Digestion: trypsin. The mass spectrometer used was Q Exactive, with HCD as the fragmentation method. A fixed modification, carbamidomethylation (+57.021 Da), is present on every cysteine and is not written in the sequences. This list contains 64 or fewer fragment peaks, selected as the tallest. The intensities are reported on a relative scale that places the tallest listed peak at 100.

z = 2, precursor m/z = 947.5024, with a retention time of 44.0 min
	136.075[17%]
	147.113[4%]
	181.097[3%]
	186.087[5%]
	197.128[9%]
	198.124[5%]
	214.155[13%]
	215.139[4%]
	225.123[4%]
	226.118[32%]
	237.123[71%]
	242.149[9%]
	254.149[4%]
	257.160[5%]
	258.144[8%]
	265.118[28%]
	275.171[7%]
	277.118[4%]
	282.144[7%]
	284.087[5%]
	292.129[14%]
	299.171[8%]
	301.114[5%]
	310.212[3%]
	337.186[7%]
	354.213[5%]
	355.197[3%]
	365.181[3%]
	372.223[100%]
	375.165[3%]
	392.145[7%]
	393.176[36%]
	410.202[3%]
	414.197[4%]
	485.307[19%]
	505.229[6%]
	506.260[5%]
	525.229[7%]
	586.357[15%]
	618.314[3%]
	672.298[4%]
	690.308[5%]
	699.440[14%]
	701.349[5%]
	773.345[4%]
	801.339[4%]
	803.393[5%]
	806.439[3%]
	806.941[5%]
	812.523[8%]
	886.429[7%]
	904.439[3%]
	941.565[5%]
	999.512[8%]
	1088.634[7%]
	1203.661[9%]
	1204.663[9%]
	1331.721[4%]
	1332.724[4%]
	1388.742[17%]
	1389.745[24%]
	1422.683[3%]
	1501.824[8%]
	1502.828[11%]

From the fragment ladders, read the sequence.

A neutral mass of 1892.990 Da follows from the precursor at m/z 947.5024 with charge 2+.

Series: y; read from: C-terminus; start: water plus a proton (19.018):
y1 147.113: +128.095 = K
y2 275.171: +128.058 = Q
y3 372.223: +97.052 = P
y4 485.307: +113.084 = L/I
y5 586.357: +101.050 = T
y6 699.440: +113.083 = L/I
y7 812.523: +113.083 = L/I
y8 941.565: +129.042 = E
y9 1088.634: +147.069 = F
y10 1203.661: +115.027 = D
y11 1331.721: +128.060 = Q
y12 1388.742: +57.021 = G
y13 1501.824: +113.082 = L/I
Step from the last y ion to MH+: 392.17 = a gap (residues unknown)

b ions, from the N-terminus, starting at a proton (1.007):
b2 265.118: +264.111 = a gap that fits T + Y (order open)
b3 393.176: +128.058 = Q
b4 506.260: +113.084 = L/I

That gives <264.111>QLGQDFELLTLPQK; these steps do not settle the rest. Read L as L or I.

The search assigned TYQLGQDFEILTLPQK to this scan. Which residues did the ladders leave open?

Gap 264.111 -> TY (264.111)
Total: 1892.988 Da calculated, 1892.990 Da from the precursor.

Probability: 99%
Annotated peaks:
ion	m/z
immonium Y	136.08
y1	147.11
int GQ	186.09
int LT-H2O	197.13
int PQ-CO	198.12
int QL-CO	214.16
int LT	215.14
int PQ	226.12
a2	237.12
int QL	242.15
y2-H2O	257.16
y2-NH3	258.14
b2	265.12
y2	275.17
int FE	277.12
int YQ	292.13
int QLG	299.17
int GQD	301.11
y3-H2O	354.21
y3-NH3	355.20
a3	365.18
y3	372.22
b3-H2O	375.17
int DFE	392.15
b3	393.18
int LGQD	414.20
y4	485.31
int DFEI	505.23
b4	506.26
y5	586.36
y6	699.44
y14-H2O^2+	806.44
y14-H2O^2+ 13C	806.94
y7	812.52
y8	941.57
y9	1088.63
y10	1203.66
y10 13C	1204.66
y11	1331.72
y11 13C	1332.72
y12	1388.74
y12 13C	1389.75
y13	1501.82
y13 13C	1502.83